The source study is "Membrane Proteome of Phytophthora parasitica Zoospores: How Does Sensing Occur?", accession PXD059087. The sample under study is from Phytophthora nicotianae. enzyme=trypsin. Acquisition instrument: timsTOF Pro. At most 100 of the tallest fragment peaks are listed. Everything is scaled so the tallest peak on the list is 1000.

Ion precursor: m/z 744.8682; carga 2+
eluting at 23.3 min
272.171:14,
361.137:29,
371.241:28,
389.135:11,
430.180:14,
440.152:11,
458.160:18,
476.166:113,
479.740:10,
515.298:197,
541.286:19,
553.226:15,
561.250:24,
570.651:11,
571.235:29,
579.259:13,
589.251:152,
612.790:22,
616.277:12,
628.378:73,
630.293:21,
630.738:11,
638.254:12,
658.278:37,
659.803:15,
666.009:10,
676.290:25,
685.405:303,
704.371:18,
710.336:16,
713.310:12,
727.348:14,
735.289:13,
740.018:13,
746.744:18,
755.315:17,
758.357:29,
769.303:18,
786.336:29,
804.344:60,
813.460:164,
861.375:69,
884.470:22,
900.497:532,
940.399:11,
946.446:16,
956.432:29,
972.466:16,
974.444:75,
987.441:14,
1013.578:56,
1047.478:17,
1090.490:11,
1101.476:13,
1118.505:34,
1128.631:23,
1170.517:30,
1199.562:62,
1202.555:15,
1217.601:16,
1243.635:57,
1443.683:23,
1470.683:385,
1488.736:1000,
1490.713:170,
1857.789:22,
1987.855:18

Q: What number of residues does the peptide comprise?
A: Length: 15 residues.

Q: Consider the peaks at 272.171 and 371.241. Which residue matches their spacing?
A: Observed 99.070, residue mass 99.068, matched to valine (V).

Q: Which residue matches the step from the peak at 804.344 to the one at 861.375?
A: They sit 57.031 apart, and that matches glycine (G) (residue mass 57.021).

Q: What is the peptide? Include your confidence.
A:
#1 SSADDISQGLGSVPR (99%)

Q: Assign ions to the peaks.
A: y2 272.17 | b4 361.14 | y3 371.24 | int SADD 389.14 | b5-H2O 458.16 | b5 476.17 | y5 515.30 | b6-H2O 571.24 | b6 589.25 | y6 628.38 | b7-H2O 658.28 | b7 676.29 | y7 685.41 | b8-H2O 786.34 | b8 804.34 | y8 813.46 | b9 861.38 | y9 900.50 | b10-H2O 956.43 | b10 974.44 | y10 1013.58 | b12-NH3 1101.48 | b12 1118.51 | y11 1128.63 | b13-H2O 1199.56 | y12 1243.64 | precursor 1488.74

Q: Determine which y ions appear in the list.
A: y2, y3, y5, y6, y7, y8, y9, y10, y11 and y12.

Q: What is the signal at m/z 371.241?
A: m/z 371.241, ion y3, the last 3 residues (VPR), charge 1+.

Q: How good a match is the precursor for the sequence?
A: Computed m/z 744.8681, giving +0.2 ppm error.

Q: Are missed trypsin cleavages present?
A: Count: 0.